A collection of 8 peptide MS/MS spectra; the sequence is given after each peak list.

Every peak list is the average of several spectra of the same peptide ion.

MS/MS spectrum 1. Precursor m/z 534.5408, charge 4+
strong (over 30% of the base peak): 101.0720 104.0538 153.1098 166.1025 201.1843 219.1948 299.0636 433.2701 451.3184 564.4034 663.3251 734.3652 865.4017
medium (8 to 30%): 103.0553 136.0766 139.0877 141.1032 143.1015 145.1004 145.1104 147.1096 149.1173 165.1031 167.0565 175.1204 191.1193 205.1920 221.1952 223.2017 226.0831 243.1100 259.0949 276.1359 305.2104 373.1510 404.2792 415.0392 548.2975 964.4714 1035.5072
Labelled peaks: 451.3184 = y1 +K(itraq8), 564.4034 = y2 +I, 433.2701 = b1 +(itraq8)-Q, 548.2975 = b2 +D, 663.3251 = b3 +D, 734.3652 = b4 +A, 865.4017 = b5 +M, 964.4714 = b6 +V, 1035.5072 = b7 +A, 243.1100 = int. QN, 276.1359 = int. FQ, 101.0720 = immonium Q, 104.0538 = immonium M, 305.2104 = whole tag
Leading candidate: (itraq8)-QDDAMVAFQNFIK(itraq8)
Estimated confidence: 99%
Intensity explained: 48%

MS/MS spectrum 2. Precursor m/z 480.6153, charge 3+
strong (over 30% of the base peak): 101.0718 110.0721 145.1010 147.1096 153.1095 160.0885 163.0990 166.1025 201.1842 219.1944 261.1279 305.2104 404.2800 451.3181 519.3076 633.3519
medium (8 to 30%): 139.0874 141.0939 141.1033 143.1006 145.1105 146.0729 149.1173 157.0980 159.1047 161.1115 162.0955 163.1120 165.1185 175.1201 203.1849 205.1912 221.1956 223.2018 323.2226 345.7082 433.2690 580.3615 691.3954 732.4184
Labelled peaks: 451.3181 = y1 +K(itraq8), 580.3615 = y2 +E, 404.2800 = b1 +(itraq8)-V, 519.3076 = b2 +D, 633.3519 = b3 +N, 732.4184 = b4 +V, 691.3954 = y3-NH3, 345.7082 = y3-H2O 2+, 101.0718 = immonium Q, 305.2104 = whole tag
Leading candidate: (itraq8)-VDNVQEK(itraq8)
Estimated confidence: 99%
Intensity explained: 32%

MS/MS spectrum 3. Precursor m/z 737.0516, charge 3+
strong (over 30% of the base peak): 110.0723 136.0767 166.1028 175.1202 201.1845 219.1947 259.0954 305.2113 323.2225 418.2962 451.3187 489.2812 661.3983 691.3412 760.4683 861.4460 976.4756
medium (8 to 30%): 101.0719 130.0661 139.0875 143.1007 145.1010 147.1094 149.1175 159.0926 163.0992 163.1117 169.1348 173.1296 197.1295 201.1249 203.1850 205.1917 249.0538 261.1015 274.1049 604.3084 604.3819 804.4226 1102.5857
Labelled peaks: 175.1202 = y1 +R, 489.2812 = y4 +SLN, 604.3084 = y5 +D, 691.3412 = y6 +S, 804.4226 = y7 +L, 861.4460 = y8 +G, 976.4756 = y9 +N(deam), 418.2962 = b1 +(itraq8)-I, 604.3819 = b2 +W, 661.3983 = b3 +G, 760.4683 = b4 +V, 1102.5857 = b8-H2O, 173.1296 = int. VT-CO, 201.1249 = int. VT, 274.1049 = int. TGD, 159.0926 = immonium W, 305.2113 = whole tag
Leading candidate: (itraq8)-IWGVTGDSLN(deam)GLSDSLNR
Estimated confidence: 99%
Intensity explained: 50%

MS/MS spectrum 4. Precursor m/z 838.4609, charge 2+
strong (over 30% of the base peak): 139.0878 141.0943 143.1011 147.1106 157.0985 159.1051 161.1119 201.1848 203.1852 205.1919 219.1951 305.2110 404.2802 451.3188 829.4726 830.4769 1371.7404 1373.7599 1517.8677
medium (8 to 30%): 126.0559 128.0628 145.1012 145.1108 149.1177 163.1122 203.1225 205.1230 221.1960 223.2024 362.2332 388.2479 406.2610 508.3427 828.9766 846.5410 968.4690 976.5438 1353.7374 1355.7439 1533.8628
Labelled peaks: 451.3188 = y1 +K(itraq8), 508.3427 = y2 +G, 406.2610 = b1 +(itraq8)-T, 968.4690 = b6, 829.4726 = precursor-H2O 2+, 305.2110 = whole tag
Leading candidate: (itraq8)-TTTAC(cam)ESLGK(itraq8)
Estimated confidence: 90%
Intensity explained: 12%

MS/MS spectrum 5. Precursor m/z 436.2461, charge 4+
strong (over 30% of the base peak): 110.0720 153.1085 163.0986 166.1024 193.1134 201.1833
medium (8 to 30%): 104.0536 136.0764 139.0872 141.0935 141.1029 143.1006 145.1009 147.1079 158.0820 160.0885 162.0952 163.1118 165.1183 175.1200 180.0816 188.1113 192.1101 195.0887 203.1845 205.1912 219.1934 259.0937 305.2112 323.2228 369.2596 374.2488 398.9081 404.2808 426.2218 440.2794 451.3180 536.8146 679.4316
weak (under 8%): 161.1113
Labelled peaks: 175.1200 = y1 +R, 426.2218 = y3 +NH, 369.2596 = b1 2+ +(itraq8)-K(itraq8), 536.8146 = b4 2+ +YGD, 104.0536 = immonium M, 110.0720 = immonium H, 136.0764 = immonium Y, 305.2112 = whole tag
Leading candidate: (itraq8)-K(itraq8)YGDMINHR
Estimated confidence: 99%
Intensity explained: 24%

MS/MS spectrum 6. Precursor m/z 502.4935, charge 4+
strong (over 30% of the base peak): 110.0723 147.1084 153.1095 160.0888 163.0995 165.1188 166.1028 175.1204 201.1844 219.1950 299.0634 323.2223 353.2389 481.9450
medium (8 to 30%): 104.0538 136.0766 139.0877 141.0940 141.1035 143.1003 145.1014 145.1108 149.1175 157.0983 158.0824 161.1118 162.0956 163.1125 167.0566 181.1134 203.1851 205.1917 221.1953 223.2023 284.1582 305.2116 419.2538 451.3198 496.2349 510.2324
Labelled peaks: 451.3198 = y1 +K(itraq8), 419.2538 = b1 +(itraq8)-N, 510.2324 = b6 2+, 104.0538 = immonium M, 110.0723 = immonium H, 136.0766 = immonium Y, 305.2116 = whole tag
Leading candidate: (itraq8)-NC(cam)DTSHYMENK(itraq8)
Estimated confidence: 90%
Intensity explained: 17%

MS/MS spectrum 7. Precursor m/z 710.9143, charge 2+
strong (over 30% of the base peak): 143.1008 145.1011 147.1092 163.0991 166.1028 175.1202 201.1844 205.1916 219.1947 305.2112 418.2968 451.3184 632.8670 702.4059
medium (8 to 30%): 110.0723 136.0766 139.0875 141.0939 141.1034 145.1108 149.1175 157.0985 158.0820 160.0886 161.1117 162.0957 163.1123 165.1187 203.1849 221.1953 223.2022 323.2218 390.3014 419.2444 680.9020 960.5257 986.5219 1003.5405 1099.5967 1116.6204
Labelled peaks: 175.1202 = y1 +R, 419.2444 = y3 +PF, 1003.5405 = y8, 418.2968 = b1 +(itraq8)-L, 986.5219 = y8-NH3, 390.3014 = a1, 702.4059 = precursor-NH3 2+, 305.2112 = whole tag
Leading candidate: (itraq8)-LLGEERPFR
Estimated confidence: 90%
Intensity explained: 24%

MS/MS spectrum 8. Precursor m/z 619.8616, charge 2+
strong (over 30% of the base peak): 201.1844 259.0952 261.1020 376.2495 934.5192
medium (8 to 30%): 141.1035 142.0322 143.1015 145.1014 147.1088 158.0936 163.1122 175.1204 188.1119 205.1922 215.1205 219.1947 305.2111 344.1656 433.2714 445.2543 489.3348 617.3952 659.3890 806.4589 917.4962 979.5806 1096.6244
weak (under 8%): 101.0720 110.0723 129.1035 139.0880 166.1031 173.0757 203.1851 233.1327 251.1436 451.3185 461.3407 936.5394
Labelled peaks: 175.1204 = y1 +R, 445.2543 = y4 +NVG, 659.3890 = y6 +TI, 806.4589 = y7 +F, 433.2714 = b1 +(itraq8)-Q, 158.0936 = y1-NH3, 101.0720 = immonium Q, 305.2111 = whole tag
Leading candidate: (itraq8)-QFTINVGR
Estimated confidence: 90%
Intensity explained: 15%

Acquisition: Origin (species): Escherichia coli. Fragmentation technique: HCD.